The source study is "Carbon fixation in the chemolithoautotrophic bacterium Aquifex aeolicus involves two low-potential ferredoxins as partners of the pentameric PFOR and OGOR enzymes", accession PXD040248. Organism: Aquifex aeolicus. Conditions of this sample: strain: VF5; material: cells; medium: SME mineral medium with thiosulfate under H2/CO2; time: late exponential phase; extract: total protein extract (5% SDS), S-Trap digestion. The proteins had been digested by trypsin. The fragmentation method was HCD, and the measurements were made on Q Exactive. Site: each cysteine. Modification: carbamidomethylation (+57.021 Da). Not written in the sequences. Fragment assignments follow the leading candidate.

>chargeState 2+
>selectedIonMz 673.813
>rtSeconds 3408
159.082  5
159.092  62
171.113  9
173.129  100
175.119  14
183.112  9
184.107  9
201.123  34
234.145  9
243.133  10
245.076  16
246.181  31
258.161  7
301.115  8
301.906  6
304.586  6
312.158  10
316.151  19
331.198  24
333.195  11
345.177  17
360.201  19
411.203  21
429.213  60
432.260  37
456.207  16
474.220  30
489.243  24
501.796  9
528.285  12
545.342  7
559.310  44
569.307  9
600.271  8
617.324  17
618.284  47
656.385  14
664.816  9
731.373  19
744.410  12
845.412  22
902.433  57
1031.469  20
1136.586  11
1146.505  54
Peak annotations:
175.119,y1 +R
360.201,y3 +AN
489.243,y4 +E
618.284,y5 +E
731.373,y6 +I
845.412,y7 +N
902.433,y8 +G
1031.469,y9 +E
1146.505,y10 +D
201.123,b2 +SL
316.151,b3 +D
600.271,y5-H2O
183.112,b2-H2O
173.129,a2
243.133,int. IE
245.076,int. DE
301.115,int. EGN
Plausible peptides:
* SLDEGNIEEANR | 99%
Calculated monoisotopic mass: 1345.6110 Da | Bonds covered: 9 of 11 | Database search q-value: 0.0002 | Organism: Aquifex aeolicus | Precursor neutral mass: 1345.611 Da | Specificity: one end was not made by the enzyme | Order taken from the database: S1-L2, A10-N11